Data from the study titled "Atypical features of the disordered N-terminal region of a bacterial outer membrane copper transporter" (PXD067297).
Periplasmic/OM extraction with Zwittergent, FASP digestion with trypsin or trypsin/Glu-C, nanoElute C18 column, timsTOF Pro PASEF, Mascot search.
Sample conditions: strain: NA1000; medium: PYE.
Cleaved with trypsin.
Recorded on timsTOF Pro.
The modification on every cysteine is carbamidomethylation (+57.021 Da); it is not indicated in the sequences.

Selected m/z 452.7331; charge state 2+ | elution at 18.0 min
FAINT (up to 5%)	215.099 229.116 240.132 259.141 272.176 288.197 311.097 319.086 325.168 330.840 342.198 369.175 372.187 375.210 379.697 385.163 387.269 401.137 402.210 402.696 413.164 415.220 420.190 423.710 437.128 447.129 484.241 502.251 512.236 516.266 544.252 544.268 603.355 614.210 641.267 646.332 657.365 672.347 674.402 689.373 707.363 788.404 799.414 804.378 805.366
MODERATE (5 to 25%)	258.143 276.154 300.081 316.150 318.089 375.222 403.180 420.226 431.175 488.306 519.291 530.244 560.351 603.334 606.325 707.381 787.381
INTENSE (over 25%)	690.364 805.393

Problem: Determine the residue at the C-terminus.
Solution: Residue: lysine (K).

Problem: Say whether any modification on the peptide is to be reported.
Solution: Modifications to report: none.

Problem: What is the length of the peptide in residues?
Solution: 8 amino acid residues.

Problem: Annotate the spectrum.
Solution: 276.154 (y2) | 375.222 (y3) | 488.306 (y4) | 603.334 (y5) | 690.364 (y6) | 805.393 (y7) | 530.244 (b5) | 258.143 (y2-H2O) | 672.347 (y6-H2O) | 787.381 (y7-H2O) | 512.236 (b5-H2O) | 502.251 (a5) | 229.116 (internal DI) | 300.081 (internal DSD-H2O) | 316.150 (internal SDI) | 318.089 (internal DSD) | 415.220 (internal SDIV) | 431.175 (internal DSDI)

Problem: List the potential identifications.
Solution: VDSDIVEK
P(correct): 0.99

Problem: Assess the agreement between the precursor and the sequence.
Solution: Error -3.6 ppm vs. calculated m/z 452.7347.